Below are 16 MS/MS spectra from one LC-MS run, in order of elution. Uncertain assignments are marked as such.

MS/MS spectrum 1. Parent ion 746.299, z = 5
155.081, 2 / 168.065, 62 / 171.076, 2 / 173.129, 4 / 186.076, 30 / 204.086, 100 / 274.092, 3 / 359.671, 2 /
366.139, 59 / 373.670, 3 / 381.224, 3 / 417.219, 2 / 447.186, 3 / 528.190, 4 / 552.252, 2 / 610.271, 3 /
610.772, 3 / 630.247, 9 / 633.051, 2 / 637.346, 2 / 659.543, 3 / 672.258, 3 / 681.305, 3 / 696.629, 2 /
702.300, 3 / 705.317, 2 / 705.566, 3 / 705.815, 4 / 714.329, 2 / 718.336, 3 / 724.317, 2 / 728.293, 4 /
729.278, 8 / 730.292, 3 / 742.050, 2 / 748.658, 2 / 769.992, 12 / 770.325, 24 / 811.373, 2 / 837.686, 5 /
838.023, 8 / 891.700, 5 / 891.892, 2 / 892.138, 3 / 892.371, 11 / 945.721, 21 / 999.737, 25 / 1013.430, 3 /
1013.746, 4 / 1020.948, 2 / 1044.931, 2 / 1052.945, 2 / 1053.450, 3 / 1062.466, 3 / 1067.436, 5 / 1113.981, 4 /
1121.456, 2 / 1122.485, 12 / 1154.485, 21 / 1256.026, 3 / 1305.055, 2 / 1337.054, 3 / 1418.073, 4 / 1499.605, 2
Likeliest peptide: RHEEGHM(ox)LN(HexNAc4Hex5)C(cam)TC(cam)FGQGR
Match confidence: fairly confident
Share of listed intensity explained: 75%
Bonds covered: 5 of 16
Annotated peaks: 204.086: HexNAc, 168.065: HexNAc-2H2O, 366.139: HexHexNAc, 186.076: HexNAc-H2O, 999.737: Y5 3+, 770.325: Y1 3+ isotope, 1154.485: Y1 2+, 945.721: Y4 3+, 769.992: Y1 3+, 838.023: Y2 3+ isotope, 891.700: Y3 3+, 837.686: Y2 3+, 1418.073: Y4 2+, 528.190: Hex2HexNAc, 1053.450: Y0 2+ isotope, 1256.026: Y2 2+, 702.300: Y0 3+, 1337.054: Y3 2+, 447.186: b7 2+, 373.670: b6 2+, 1052.945: Y0 2+, 724.317: y6, 552.252: b4, 417.219: y4

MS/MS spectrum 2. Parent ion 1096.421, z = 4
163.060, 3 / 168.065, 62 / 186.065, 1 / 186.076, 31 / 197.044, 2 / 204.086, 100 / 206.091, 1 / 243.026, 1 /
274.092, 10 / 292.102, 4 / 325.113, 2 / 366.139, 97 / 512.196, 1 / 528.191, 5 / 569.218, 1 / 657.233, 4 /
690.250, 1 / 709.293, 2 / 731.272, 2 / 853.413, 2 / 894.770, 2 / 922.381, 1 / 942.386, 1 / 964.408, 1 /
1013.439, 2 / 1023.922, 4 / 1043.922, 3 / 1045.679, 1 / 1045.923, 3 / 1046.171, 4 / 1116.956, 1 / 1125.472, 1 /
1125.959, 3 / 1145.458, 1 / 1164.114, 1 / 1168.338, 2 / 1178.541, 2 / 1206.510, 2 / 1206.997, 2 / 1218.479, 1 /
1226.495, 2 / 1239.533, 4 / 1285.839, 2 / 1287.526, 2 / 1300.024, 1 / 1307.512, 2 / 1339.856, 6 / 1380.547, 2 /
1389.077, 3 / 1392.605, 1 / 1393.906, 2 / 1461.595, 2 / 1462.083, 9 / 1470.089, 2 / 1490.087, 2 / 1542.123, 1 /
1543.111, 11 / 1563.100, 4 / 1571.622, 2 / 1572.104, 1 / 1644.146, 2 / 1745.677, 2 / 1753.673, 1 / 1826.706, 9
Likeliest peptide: GPNC(cam)SEPEC(cam)PGNC(cam)HLR, glycosylated (about 2499 Da of glycan, composition uncertain)
Match confidence: fairly confident
Annotated peaks: 204.086: HexNAc, 366.139: HexHexNAc, 168.065: HexNAc-2H2O, 186.076: HexNAc-H2O, 1826.706: y15, 528.191: Hex2HexNAc, 1239.533: y10, 1043.922: Y1 2+, 1307.512: Y4 2+, 1013.439: y8, 853.413: y7, 1226.495: Y3 2+, 1218.479: Y2+Fuc 2+, 1116.956: Y1+Fuc 2+, 1125.472: y9-NH3, 942.386: Y0 2+, 512.196: HexHexNAcFuc, 1145.458: Y2 2+

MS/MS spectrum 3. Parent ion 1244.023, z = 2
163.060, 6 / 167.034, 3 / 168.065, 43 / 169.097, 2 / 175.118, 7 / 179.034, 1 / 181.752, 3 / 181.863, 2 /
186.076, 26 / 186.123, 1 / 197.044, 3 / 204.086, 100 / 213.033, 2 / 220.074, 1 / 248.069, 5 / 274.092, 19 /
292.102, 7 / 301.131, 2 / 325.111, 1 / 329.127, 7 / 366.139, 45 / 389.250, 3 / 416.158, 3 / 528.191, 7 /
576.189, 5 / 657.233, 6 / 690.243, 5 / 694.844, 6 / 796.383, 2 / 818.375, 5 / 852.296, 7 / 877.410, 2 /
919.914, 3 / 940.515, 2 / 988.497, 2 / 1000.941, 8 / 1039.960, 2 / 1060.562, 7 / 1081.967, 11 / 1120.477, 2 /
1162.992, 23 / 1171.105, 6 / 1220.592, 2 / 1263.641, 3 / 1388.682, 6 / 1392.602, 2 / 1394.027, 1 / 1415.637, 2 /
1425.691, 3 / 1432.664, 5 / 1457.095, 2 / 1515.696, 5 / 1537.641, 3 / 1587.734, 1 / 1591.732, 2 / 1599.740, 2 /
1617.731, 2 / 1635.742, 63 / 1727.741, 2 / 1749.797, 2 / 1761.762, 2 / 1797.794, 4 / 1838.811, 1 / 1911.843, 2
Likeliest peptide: SC(cam)PAC(cam)PGSNITIR carrying about 1054 Da of N-glycan of unsettled composition
Match confidence: fairly confident
Annotated peaks: 204.086: HexNAc, 1635.742: Y1, 366.139: HexHexNAc, 168.065: HexNAc-2H2O, 186.076: HexNAc-H2O, 1162.992: Y5 2+, 1081.967: Y4 2+, 1000.941: Y3 2+, 528.191: Hex2HexNAc, 175.118: y1, 329.127: C(cam)PA internal, 818.375: Y1 2+, 248.069: b2, 1432.664: Y0, 576.189: b5, 919.914: Y2 2+, 416.158: b4, 389.250: y3, 169.097: PA internal, 220.074: a2, 1838.811: Y2

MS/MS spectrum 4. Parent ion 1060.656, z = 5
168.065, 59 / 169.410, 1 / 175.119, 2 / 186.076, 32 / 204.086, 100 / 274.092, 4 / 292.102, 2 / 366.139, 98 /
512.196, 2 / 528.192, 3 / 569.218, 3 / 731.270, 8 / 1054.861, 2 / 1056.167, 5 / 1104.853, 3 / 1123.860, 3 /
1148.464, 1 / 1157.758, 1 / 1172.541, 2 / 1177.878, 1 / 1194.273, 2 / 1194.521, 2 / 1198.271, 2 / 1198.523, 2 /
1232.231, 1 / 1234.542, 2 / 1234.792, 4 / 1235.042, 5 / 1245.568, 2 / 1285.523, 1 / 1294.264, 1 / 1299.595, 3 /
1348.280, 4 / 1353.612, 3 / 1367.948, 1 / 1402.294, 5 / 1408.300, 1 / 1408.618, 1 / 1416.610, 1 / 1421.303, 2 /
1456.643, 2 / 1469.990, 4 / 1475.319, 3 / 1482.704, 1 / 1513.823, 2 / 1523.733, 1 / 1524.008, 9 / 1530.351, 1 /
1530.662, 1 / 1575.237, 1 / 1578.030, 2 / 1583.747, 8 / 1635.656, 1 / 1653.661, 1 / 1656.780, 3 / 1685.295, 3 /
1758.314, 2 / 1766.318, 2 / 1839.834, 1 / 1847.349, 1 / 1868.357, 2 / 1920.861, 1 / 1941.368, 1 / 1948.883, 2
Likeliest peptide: no reliable match

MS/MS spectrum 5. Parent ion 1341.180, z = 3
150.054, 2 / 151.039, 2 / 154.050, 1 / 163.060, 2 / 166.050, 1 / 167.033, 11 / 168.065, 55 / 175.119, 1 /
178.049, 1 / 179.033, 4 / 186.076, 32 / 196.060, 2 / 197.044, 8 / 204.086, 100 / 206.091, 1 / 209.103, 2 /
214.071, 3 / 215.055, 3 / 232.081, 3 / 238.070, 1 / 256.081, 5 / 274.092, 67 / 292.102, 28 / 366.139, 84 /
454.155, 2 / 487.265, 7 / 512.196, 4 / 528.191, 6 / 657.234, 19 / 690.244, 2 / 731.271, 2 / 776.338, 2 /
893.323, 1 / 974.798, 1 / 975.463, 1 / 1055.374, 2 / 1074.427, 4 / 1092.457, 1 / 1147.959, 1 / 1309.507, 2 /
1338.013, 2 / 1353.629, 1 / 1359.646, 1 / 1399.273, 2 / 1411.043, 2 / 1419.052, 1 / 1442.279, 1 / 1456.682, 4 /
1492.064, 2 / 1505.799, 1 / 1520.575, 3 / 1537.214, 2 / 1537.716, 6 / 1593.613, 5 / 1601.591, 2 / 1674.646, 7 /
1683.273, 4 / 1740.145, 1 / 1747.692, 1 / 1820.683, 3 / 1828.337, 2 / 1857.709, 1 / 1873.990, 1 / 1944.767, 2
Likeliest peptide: GNFSTEGC(cam)GC(cam)VC(cam)EPGWK with an N-glycan of about 2077 Da, composition not settled
Match confidence: fairly confident
Annotated peaks: 204.086: HexNAc, 366.139: HexHexNAc, 168.065: HexNAc-2H2O, 186.076: HexNAc-H2O, 487.265: y4, 528.191: Hex2HexNAc, 1074.427: Y1 2+, 512.196: HexHexNAcFuc, 1309.507: y11, 1944.767: Y0, 1338.013: Y4 2+, 776.338: y6, 1419.052: Y5 2+, 893.323: b9-NH3, 1092.457: y9

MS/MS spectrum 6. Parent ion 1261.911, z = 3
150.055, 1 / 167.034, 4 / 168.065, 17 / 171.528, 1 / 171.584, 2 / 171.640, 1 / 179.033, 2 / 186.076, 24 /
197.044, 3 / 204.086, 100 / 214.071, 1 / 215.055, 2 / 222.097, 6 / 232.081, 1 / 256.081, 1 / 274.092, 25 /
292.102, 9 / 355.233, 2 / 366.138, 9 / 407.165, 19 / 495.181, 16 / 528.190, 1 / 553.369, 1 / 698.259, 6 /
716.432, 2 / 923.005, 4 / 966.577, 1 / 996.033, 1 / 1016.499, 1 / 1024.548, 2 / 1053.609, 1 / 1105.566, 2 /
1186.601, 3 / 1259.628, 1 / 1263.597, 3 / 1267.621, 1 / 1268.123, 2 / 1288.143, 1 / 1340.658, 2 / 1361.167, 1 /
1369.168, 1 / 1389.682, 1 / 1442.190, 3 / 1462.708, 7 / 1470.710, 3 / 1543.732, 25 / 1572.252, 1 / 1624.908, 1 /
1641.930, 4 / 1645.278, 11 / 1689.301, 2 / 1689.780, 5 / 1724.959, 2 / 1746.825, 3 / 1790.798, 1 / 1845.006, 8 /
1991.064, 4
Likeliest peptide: LLQVVYLHSNN(HexNAc6Hex3Fuc1NeuAc1)ITK
Match confidence: fairly confident
Share of listed intensity explained: 61%
Bonds covered: 5 of 13
Annotated peaks: 204.086: HexNAc, 274.092: NeuAc-H2O, 186.076: HexNAc-H2O, 168.065: HexNAc-2H2O, 366.138: HexHexNAc, 292.102: NeuAc, 1845.006: Y1, 923.005: Y1 2+, 1991.064: Y1+Fuc, 1641.930: Y0, 1186.601: Y4 2+, 1024.548: Y2 2+, 355.233: b3, 1105.566: Y3 2+, 1268.123: Y5 2+ isotope, 716.432: b6, 528.190: Hex2HexNAc, 996.033: Y1+Fuc 2+, 1267.621: Y5 2+, 1053.609: b9, 966.577: b8, 553.369: b5

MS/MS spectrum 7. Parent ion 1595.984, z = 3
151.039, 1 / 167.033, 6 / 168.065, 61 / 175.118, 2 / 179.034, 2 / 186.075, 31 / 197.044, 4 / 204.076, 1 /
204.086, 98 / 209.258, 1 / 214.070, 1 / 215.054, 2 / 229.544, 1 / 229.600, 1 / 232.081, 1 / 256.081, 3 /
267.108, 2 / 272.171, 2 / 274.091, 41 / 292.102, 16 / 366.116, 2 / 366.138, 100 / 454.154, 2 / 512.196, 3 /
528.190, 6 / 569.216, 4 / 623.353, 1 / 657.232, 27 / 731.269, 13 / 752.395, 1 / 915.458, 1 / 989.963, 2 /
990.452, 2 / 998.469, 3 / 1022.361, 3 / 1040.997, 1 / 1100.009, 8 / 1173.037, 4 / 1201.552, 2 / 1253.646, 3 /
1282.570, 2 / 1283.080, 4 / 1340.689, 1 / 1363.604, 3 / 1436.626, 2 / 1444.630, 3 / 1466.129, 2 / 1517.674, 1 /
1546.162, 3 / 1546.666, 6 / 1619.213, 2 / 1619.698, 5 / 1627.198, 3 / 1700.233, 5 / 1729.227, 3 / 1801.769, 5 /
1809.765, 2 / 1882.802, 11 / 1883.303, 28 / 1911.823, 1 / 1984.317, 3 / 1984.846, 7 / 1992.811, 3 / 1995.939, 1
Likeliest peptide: HEN(HexNAc6Hex7Fuc1NeuAc1)TSSSPIQYEFSLTR
Match confidence: fairly confident
Share of listed intensity explained: 74%
Bonds covered: 7 of 16
Annotated peaks: 366.138: HexHexNAc, 204.086: HexNAc, 168.065: HexNAc-2H2O, 274.091: NeuAc-H2O, 186.075: HexNAc-H2O, 657.232: HexHexNAcNeuAc, 292.102: NeuAc, 1100.009: Y1 2+, 528.190: Hex2HexNAc, 1283.080: Y3 2+ isotope, 1173.037: Y1+Fuc 2+, 1253.646: y10, 1363.604: Y4 2+, 1444.630: Y5 2+, 998.469: Y0 2+, 512.196: HexHexNAcFuc, 1201.552: Y2 2+, 267.108: b2, 1282.570: Y3 2+, 175.118: y1, 623.353: y5, 1995.939: Y0, 1340.689: y11, 752.395: y6, 915.458: y7

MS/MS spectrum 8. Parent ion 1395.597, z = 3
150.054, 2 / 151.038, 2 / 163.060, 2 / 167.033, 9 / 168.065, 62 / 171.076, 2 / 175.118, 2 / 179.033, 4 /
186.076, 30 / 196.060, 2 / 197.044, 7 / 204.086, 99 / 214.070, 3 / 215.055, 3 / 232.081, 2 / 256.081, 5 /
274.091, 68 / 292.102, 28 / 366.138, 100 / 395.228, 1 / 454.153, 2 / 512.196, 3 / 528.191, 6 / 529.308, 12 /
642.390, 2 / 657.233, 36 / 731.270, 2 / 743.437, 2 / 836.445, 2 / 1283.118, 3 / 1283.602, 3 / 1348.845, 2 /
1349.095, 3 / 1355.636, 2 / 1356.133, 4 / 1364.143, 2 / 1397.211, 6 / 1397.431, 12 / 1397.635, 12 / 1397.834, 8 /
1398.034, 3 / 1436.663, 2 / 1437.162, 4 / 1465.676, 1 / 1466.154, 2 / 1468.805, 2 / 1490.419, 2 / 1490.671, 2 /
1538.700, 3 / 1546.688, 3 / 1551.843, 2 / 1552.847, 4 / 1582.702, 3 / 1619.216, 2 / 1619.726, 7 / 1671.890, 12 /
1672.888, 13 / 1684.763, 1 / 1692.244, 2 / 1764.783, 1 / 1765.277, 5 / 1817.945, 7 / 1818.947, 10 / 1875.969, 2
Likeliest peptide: VEAAQN(HexNAc5Hex6Fuc1NeuAc2)LTLPGSLR
Match confidence: fairly confident
Share of listed intensity explained: 76%
Bonds covered: 4 of 13
Annotated peaks: 366.138: HexHexNAc, 204.086: HexNAc, 274.091: NeuAc-H2O, 168.065: HexNAc-2H2O, 657.233: HexHexNAcNeuAc, 186.076: HexNAc-H2O, 292.102: NeuAc, 1672.888: Y1 isotope, 529.308: y5, 1671.890: Y1, 1818.947: Y1+Fuc isotope, 1817.945: Y1+Fuc, 528.191: Hex2HexNAc, 512.196: HexHexNAcFuc, 175.118: y1, 836.445: Y1 2+, 743.437: y7, 1468.805: Y0, 642.390: y6

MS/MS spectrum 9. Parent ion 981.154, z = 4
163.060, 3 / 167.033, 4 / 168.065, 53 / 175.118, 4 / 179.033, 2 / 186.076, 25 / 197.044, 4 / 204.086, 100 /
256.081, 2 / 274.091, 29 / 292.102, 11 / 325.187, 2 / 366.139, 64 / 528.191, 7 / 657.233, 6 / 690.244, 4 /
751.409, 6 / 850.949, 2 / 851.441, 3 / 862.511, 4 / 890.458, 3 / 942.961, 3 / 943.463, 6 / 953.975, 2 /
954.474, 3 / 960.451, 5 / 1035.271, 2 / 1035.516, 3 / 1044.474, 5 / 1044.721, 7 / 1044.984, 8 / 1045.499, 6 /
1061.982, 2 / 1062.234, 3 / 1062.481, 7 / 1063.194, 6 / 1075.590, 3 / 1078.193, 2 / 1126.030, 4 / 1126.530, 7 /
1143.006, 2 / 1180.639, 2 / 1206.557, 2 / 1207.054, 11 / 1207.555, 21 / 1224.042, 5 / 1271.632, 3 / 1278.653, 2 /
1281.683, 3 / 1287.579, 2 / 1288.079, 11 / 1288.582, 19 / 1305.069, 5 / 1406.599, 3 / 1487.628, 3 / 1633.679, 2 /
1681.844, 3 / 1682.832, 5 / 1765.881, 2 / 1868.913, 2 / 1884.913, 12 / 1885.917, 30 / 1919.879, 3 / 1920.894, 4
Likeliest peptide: no peptide assigned

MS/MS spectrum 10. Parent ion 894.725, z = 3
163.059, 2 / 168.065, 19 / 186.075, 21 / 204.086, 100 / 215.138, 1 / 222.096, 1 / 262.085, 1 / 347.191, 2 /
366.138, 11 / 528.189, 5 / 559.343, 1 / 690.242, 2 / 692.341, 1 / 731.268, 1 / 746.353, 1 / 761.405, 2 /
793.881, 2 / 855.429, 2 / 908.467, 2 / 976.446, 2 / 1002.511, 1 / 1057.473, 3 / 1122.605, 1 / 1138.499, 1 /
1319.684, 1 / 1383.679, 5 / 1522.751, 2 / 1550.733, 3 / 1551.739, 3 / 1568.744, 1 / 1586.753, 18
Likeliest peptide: N(HexNAc4Hex3)M(ox)TLFSDLVAEK
Match confidence: fairly confident
Share of listed intensity explained: 91%
Bonds covered: 5 of 11
Annotated peaks: 204.086: HexNAc, 186.075: HexNAc-H2O, 168.065: HexNAc-2H2O, 1586.753: Y1, 366.138: HexHexNAc, 528.189: Hex2HexNAc, 1383.679: Y0, 1057.473: Y4 2+, 793.881: Y1 2+, 908.467: y8, 976.446: Y3 2+, 347.191: y3, 761.405: y7, 1138.499: Y5 2+, 692.341: Y0 2+, 262.085: b2, 559.343: y5, 1122.605: y10, 215.138: TL internal

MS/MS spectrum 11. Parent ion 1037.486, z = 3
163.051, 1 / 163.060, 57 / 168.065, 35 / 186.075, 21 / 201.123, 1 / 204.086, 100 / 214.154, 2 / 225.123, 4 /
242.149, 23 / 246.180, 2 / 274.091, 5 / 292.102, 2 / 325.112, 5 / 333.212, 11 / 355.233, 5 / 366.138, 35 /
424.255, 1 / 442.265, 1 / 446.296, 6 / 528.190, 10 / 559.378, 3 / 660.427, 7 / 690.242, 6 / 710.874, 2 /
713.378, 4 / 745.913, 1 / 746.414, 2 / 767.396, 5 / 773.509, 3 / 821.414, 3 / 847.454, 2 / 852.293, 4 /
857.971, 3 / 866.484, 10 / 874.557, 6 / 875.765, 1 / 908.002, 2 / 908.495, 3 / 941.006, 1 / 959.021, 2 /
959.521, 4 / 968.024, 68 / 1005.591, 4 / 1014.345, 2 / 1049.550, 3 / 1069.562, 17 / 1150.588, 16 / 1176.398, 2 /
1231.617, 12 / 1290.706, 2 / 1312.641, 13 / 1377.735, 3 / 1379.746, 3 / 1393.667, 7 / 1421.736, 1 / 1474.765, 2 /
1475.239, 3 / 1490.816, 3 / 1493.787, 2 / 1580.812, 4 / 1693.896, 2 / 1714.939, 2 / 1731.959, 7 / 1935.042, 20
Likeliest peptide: LQLSNGNMTLTLLSVK carrying about 1378 Da of N-glycan of unsettled composition
Match confidence: fairly confident
Annotated peaks: 204.086: HexNAc, 968.024: Y1 2+, 168.065: HexNAc-2H2O, 366.138: HexHexNAc, 242.149: b2, 186.075: HexNAc-H2O, 1935.042: Y1, 1069.562: Y2 2+, 1150.588: Y3 2+, 1312.641: Y5 2+, 1231.617: Y4 2+, 333.212: y3, 528.190: Hex2HexNAc, 866.484: Y0 2+, 660.427: y6, 1731.959: Y0, 874.557: y8, 446.296: y4, 767.396: Y3 3+, 355.233: b3, 225.123: b2-NH3, 1005.591: y9, 713.378: Y2 3+, 773.509: y7, 1377.735: y13, 559.378: y5, 1490.816: y14, 821.414: Y4 3+, 246.180: y2, 214.154: a2, 746.414: y14 2+ isotope, 1290.706: y12, 442.265: b4, 201.123: LS internal, 424.255: b4-H2O, 745.913: y14 2+

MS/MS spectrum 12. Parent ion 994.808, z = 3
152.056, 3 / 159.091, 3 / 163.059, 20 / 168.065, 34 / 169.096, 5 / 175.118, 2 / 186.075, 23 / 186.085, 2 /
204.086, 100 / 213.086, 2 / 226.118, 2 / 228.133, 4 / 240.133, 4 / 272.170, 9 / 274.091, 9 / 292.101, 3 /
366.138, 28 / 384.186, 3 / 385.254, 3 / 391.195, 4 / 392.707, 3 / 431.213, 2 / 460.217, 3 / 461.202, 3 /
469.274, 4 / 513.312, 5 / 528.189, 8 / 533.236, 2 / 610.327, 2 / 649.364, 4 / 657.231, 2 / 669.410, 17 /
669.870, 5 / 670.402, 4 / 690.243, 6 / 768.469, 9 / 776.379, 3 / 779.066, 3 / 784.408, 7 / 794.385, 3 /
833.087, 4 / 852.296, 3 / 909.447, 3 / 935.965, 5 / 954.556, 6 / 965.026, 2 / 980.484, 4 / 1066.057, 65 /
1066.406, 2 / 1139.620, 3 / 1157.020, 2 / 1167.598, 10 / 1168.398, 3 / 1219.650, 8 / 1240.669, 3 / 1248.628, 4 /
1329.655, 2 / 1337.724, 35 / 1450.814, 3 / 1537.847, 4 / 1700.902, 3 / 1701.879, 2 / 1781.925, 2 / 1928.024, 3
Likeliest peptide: LNYSLPTGQWVGVQLPR, glycosylated (about 1054 Da of glycan, composition uncertain)
Match confidence: fairly confident
Annotated peaks: 204.086: HexNAc, 1066.057: Y1 2+, 1337.724: y12, 168.065: HexNAc-2H2O, 366.138: HexHexNAc, 186.075: HexNAc-H2O, 1167.598: Y2 2+, 272.170: y2, 768.469: y7, 528.189: Hex2HexNAc, 954.556: y8, 513.312: y4, 228.133: b2, 1248.628: Y3 2+, 391.195: b3, 1537.847: y14, 159.091: Imm-W, 1139.620: y10, 385.254: y3, 461.202: b4-NH3, 384.186: PTGQ internal, 1240.669: y11, 1928.024: Y0, 1700.902: y15, 1450.814: y13, 460.217: b4-H2O, 186.085: GQ internal, 1329.655: Y4 2+, 175.118: y1

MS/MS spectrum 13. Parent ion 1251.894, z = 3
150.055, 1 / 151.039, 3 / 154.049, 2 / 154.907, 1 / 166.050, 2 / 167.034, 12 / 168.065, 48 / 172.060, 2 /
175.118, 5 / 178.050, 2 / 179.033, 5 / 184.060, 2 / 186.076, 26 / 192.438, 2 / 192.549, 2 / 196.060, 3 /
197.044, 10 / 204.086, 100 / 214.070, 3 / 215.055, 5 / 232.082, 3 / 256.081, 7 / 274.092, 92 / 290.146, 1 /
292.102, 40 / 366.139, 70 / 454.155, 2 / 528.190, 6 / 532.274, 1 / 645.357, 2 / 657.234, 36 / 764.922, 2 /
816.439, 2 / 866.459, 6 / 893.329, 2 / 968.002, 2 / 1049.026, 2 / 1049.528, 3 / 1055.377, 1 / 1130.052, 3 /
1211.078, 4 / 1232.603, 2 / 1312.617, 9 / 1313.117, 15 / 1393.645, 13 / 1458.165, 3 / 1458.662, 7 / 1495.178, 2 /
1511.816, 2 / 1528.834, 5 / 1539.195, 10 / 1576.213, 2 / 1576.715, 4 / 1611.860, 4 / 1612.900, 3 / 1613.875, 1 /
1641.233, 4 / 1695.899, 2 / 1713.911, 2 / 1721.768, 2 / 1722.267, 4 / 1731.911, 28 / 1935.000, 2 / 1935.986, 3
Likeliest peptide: LGALNSSLQLLEDR plus an N-glycan near 2223 Da; its composition is open, taking the precursor as the M+2 isotope peak
Match confidence: fairly confident
Annotated peaks: 204.086: HexNAc, 366.139: HexHexNAc, 168.065: HexNAc-2H2O, 1731.911: Y1, 186.076: HexNAc-H2O, 866.459: b9-H2O, 528.190: Hex2HexNAc, 1528.834: Y0, 175.118: y1, 1211.078: Y5 2+, 1130.052: Y4 2+, 1049.528: Y3 2+ isotope, 968.002: Y2 2+, 1935.000: Y2, 764.922: Y0 2+, 645.357: y5, 1049.026: Y3 2+, 290.146: y2, 532.274: y4

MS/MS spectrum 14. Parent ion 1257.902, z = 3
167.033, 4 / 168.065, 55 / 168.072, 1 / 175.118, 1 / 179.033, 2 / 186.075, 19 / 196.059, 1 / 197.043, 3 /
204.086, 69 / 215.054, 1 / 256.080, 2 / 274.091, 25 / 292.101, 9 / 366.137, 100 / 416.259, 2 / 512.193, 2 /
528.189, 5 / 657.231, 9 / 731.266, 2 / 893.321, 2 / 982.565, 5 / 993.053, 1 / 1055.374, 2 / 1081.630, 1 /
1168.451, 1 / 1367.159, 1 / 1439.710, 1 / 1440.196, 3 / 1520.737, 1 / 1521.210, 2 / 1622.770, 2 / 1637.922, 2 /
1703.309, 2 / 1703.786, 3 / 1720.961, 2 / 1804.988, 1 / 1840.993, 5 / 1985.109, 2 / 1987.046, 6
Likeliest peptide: NLTEVVPQLLDQLR plus an N-glycan near 2134 Da; its composition is open
Match confidence: fairly confident
Annotated peaks: 366.137: HexHexNAc, 204.086: HexNAc, 168.065: HexNAc-2H2O, 186.075: HexNAc-H2O, 1987.046: Y1+Fuc, 1840.993: Y1, 982.565: y8, 528.189: Hex2HexNAc, 512.193: HexHexNAcFuc, 416.259: y3, 1637.922: Y0, 175.118: y1, 1081.630: y9

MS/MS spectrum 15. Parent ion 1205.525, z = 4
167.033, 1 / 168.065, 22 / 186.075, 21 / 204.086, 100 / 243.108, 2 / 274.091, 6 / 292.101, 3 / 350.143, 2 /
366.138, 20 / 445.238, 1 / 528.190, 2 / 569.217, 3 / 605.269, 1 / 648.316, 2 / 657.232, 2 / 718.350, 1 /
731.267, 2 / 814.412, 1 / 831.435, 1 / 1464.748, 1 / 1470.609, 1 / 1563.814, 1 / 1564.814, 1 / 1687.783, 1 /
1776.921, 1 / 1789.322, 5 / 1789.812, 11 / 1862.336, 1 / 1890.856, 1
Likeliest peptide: NQNTFLLTTFANVVNVC(cam)GNPNM(ox)TC(cam)PSNK, glycosylated (about 1648 Da of glycan, composition uncertain)
Match confidence: fairly confident
Annotated peaks: 204.086: HexNAc, 168.065: HexNAc-2H2O, 186.075: HexNAc-H2O, 366.138: HexHexNAc, 1789.812: Y2 2+ isotope, 1789.322: Y2 2+, 528.190: Hex2HexNAc, 243.108: b2, 605.269: b5, 831.435: b7, 1687.783: Y1 2+, 814.412: b7-NH3, 1564.814: b14 isotope, 1862.336: Y2+Fuc 2+, 445.238: y4, 1776.921: b16, 718.350: b6, 1464.748: b13, 1563.814: b14

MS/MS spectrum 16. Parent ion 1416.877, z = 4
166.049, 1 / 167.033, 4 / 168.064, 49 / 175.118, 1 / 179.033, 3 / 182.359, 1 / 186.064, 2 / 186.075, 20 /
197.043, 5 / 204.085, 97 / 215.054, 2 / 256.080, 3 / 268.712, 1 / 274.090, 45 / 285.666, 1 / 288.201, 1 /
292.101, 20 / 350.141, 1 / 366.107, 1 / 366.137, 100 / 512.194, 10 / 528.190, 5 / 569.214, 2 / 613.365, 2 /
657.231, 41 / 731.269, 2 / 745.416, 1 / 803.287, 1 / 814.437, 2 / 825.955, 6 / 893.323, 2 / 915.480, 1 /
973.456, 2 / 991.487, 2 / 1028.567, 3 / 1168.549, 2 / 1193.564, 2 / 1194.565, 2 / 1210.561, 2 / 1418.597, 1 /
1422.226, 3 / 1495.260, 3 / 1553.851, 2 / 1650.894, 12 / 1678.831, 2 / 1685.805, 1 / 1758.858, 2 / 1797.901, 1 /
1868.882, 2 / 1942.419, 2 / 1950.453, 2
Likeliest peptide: SNYTPITNVPPEVTVLTNSPVELR, glycosylated (about 3024 Da of glycan, composition uncertain)
Match confidence: fairly confident
Annotated peaks: 366.137: HexHexNAc, 204.085: HexNAc, 168.064: HexNAc-2H2O, 274.090: NeuAc-H2O, 657.231: HexHexNAcNeuAc, 292.101: NeuAc, 186.075: HexNAc-H2O, 1650.894: y15, 512.194: HexHexNAcFuc, 825.955: y15 2+, 528.190: Hex2HexNAc, 1422.226: Y1 2+, 1028.567: y9, 1495.260: Y1+Fuc 2+, 973.456: b9-NH3, 814.437: y7, 1553.851: y14, 613.365: y5, 175.118: y1, 915.480: y8, 1685.805: Y4 2+, 288.201: y2

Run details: Proteins were cut into peptides with trypsin. Fragmented using HCD.